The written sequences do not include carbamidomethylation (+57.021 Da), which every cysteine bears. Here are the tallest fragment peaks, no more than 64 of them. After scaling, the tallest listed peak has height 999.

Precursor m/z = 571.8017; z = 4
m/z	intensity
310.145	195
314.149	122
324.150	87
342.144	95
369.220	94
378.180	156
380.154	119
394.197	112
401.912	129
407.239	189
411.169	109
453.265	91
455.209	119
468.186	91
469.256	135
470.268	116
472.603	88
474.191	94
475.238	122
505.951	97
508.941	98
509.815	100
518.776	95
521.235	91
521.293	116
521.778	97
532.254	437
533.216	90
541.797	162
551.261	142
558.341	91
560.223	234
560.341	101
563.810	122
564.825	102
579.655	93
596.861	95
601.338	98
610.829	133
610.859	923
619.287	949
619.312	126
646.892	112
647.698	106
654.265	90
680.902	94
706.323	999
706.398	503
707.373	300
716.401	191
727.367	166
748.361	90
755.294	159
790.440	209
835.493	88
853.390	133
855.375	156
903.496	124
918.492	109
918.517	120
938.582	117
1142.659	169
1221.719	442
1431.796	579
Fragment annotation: 378.180 y3+, 475.238 y4+, 532.254 y5+, 619.287 y6+, 310.145 y6++, 706.323 y7+, 853.390 y8+, 938.582 b9+, 610.859 b12++, 1431.796 b14+, 716.401 b14++, 369.220 b4-H2O+, 509.815 b10-NH3++
Best candidate: TTIAKPAVRPANPNFSSGPCAK (prob. 0.90)
Intensity explained: 42%; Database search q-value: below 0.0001; Species: Brucella abortus; Measured neutral mass: 2283.178 Da; Order taken from the database: T1-R9, P10-N12, P13-N14, C20-K22

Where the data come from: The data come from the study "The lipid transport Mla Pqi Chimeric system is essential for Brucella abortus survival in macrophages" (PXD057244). Sample: Brucella abortus. Conditions of this sample: material: cell lysate; extract: Strep-tag affinity pull-down of MpcA (MagStrep XT beads). The protein sample was treated with trypsin for digestion. Which instrument? timsTOF Pro.